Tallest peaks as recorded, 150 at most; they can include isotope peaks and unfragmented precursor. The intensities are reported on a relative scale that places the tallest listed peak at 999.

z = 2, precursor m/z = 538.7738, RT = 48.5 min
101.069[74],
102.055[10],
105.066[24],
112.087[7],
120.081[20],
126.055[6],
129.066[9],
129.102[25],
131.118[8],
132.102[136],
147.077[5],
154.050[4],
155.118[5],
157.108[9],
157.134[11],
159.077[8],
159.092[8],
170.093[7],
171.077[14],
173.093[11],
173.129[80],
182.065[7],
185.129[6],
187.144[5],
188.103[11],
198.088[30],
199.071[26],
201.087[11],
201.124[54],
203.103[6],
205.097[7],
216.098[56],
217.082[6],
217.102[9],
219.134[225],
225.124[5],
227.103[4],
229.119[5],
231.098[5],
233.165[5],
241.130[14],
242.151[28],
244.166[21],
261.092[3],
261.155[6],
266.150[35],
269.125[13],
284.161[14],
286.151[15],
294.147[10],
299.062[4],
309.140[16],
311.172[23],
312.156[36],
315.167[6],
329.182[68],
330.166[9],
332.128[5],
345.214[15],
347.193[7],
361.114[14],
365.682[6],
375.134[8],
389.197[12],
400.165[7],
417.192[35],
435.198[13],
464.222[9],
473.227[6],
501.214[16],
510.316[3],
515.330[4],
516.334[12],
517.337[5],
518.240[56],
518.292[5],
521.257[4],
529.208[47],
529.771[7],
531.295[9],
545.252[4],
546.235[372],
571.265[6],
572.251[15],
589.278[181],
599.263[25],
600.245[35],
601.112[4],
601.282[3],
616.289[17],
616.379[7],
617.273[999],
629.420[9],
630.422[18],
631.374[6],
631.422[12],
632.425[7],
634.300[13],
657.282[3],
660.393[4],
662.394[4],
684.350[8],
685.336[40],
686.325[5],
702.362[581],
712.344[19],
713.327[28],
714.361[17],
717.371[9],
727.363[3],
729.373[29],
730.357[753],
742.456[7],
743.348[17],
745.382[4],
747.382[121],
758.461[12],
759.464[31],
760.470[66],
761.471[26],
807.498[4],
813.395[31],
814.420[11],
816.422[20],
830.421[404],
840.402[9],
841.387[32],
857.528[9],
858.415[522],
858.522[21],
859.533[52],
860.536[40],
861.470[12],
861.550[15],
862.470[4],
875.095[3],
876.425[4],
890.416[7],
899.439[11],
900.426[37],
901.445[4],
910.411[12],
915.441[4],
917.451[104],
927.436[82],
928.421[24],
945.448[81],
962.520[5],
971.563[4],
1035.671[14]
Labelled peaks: y1 = 132.102, y2 = 219.134, y3 = 347.193, b2 = 286.151, b3 = 417.192, b4 = 546.235, b5 = 617.273, b5++ = 309.140, b6 = 730.357, b6++ = 365.682, b7 = 858.415, b8 = 945.448, b8++ = 473.227, y2-H2O = 201.124, y3-H2O = 329.182, y3-NH3 = 330.166, b2-NH3 = 269.125, b3-NH3 = 400.165, b4-NH3 = 529.208, b5-H2O = 599.263, b5-NH3 = 600.245, b6-H2O = 712.344, b6-NH3 = 713.327, b7-H2O = 840.402, b7-NH3 = 841.387, b8-H2O = 927.436, b8-NH3 = 928.421, b8-H2O++ = 464.222, a3 = 389.197, a4 = 518.240, a5 = 589.278, a6 = 702.362, a7 = 830.421, a8 = 917.451, precursor-H2O++ = 529.771, internal AL-CO = 157.134, internal EA-CO = 173.093, internal AL = 185.129, internal QS-CO = 188.103, internal QS-H2O = 198.088, internal EA = 201.087, internal QS = 216.098, internal LQ = 242.151, internal EM = 261.092, internal MEA = 332.128, imm(E) = 102.055, imm(R-NH3) = 112.087, internal QS isotope = 217.102
Putative IDs:
1) REMEALQSL, high, 99%
Mods: none; Formula: C44H77N13O16S; Theoretical neutral mass: 1075.5332 Da; Bonds covered: 7 of 8; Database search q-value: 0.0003; Protein: Lysine-specific demethylase 5B (KDM5B, Q9UGL1); Residues: 1151-1159; Residues whose order the peaks leave open: R1-E2

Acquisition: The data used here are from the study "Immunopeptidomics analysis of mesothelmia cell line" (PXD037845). The sample under study is from Homo sapiens. These peptides were analyzed without prior protease digestion. Instrument of acquisition: Orbitrap Fusion.